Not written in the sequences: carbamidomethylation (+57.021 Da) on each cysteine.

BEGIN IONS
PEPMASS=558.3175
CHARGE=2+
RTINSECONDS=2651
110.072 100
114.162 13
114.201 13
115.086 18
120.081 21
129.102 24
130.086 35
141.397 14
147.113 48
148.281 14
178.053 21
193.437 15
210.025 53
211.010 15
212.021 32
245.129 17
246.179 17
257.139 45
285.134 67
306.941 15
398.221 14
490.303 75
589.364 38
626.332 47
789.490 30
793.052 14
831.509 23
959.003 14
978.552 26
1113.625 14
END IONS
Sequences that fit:
1) HFIVEPFVK (prob. 0.99)
Mods: none | Chemical formula: C56H82N12O12 | Calculated mass: 1114.6175 Da | Precursor error: +2.6 ppm | Cleavages seen: 6 of 8 | Measured neutral mass: 1114.620 Da | Residues whose order the peaks leave open: V4-E5, P6-F7
Peaks accounted for: immonium H 110.07; immonium F 120.08; y1-H2O 129.10; y1-NH3 130.09; y1 147.11; internal-PF 245.13; y2 246.18; a2 257.14; b2 285.13; b3 398.22; y4 490.30; b5 626.33; y7 831.51; y8 978.55

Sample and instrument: Proteins were cut into peptides with trypsin. Instrument: Q Exactive (fragmentation by HCD).